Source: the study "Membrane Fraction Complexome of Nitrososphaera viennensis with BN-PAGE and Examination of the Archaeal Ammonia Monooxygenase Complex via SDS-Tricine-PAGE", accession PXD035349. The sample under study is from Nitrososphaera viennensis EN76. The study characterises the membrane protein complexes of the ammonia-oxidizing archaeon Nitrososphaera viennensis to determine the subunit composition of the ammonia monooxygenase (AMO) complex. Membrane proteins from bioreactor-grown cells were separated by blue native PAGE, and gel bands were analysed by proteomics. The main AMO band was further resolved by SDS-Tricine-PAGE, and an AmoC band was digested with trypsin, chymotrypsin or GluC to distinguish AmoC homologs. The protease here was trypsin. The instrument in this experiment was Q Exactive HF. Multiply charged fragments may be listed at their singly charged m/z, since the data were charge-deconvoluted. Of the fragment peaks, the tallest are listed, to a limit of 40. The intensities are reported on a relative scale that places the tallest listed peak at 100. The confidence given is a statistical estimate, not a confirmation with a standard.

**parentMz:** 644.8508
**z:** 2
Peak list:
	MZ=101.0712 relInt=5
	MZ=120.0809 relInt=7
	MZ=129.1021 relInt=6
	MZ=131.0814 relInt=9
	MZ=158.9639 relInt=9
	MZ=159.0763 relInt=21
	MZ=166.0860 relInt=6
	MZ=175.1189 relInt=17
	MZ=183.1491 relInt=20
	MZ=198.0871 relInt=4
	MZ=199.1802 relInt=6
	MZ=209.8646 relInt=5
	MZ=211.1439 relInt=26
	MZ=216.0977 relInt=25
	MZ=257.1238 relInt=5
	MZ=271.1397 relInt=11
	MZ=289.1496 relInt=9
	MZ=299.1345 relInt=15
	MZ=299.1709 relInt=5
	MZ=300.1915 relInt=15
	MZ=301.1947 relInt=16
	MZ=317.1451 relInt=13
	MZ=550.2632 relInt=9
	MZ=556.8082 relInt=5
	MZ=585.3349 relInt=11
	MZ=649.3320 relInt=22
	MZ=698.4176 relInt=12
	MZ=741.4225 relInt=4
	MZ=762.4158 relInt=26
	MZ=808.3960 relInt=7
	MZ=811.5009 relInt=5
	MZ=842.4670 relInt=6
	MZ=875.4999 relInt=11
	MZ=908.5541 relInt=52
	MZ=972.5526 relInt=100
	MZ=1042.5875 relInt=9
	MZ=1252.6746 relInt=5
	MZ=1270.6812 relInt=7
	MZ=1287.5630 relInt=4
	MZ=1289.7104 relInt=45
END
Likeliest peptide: TGGTPLIVM(ox)IDR (0.99)
Modified residues: oxidation on M9; Elemental formula: C55H97N15O18S; Error: +1.1 ppm; Cleavages seen: 8 of 11; From protein: Potassium-transporting ATPase ATP-binding subunit (kdpB, A0A060HPD2); Residues: 464-475; Protein's organism: Nitrososphaera viennensis; Precursor neutral mass: 1287.687 Da
Identified fragments: y8 at 972.55, y8-CH4SO at 908.55, y6 at 762.42, int. PL at 211.14, b3 at 216.10, y5 at 649.33, b2 at 159.08, int. PL-CO at 183.15, y1 at 175.12, b4-H2O at 299.13, b4 at 317.15, y6-CH4SO at 698.42, y5-CH4SO at 585.33, y7 at 875.50, a2 at 131.08, y4 at 550.26, a4 at 289.15, y7-CH4SO at 811.50, y10-H2O²⁺ at 556.81, b3-H2O at 198.09